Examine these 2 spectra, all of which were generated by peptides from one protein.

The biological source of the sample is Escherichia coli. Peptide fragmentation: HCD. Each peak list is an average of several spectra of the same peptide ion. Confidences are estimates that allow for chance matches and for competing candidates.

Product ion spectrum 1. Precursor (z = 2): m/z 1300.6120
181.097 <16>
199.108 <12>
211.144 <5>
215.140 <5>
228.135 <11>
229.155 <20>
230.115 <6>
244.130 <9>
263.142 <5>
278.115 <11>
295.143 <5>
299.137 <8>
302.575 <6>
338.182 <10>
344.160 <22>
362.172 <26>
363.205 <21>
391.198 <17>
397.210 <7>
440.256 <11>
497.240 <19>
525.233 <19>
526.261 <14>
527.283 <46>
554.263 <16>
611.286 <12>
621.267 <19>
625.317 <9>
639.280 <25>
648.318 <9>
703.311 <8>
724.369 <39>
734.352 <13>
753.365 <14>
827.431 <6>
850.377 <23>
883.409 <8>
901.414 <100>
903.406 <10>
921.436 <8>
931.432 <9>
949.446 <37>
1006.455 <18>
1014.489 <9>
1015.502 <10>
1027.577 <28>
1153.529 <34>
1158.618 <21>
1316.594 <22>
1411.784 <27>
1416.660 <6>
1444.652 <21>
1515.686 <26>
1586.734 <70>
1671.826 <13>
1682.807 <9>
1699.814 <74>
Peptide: LSHYFSDVGFYQAAIPTYYGGIM (99%)
Ion assignments:
mz,ion
901.41,y8
1699.81,b15
1586.73,b14
949.45,b8
1153.53,b10
1515.69,b13
362.17,internal PTY
639.28,internal PTYYGG
850.38,b7
1316.59,b11
344.16,internal PTY-H2O
1444.65,b12
525.23,internal PTYY
1006.46,b9
391.20,internal YGGI
181.10,internal PT-H2O
1671.83,a15
199.11,internal PT
228.14,internal GGI
278.12,internal YGG
338.18,b3
1015.50,y9 iso1
648.32,b5
1682.81,b15-NH3
931.43,b8-H2O
1014.49,y9
703.31,y6
883.41,y8-H2O
921.44,a8
1416.66,a12
211.14,internal IP
263.14,y2

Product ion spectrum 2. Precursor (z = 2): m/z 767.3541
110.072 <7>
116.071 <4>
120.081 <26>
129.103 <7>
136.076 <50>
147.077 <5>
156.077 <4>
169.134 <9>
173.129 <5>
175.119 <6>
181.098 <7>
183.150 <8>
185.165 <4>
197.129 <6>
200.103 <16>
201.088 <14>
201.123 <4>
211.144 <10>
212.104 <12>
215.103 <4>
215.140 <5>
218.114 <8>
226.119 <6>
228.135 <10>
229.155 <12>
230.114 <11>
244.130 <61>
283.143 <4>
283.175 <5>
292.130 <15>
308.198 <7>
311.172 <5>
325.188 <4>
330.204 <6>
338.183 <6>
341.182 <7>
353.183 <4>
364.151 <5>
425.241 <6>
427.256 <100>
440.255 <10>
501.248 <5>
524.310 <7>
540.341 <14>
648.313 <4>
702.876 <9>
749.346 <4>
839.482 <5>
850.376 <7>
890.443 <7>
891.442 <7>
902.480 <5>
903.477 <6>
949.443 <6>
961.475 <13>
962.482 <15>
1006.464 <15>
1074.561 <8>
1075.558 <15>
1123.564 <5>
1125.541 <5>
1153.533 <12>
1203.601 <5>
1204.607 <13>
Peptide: LSHYFSDVGFYQA (99%)
Ion assignments:
mz,ion
136.08,imm Y
120.08,imm F
200.10,y2-H2O
1006.46,b9
201.09,y2-NH3
1153.53,b10
218.11,y2
110.07,imm H
850.38,b7
338.18,b3
949.44,b8
173.13,a2
364.15,y3-NH3
501.25,b4
1125.54,a10
201.12,b2
648.31,b5

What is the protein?
Polyamine aminopropyltransferase (speE, P09158).

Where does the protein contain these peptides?
LSHYFSDVGFYQA (209-221), LSHYFSDVGFYQAAIPTYYGGIM (209-231).

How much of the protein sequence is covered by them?
23 of 288 residues; coverage 8%.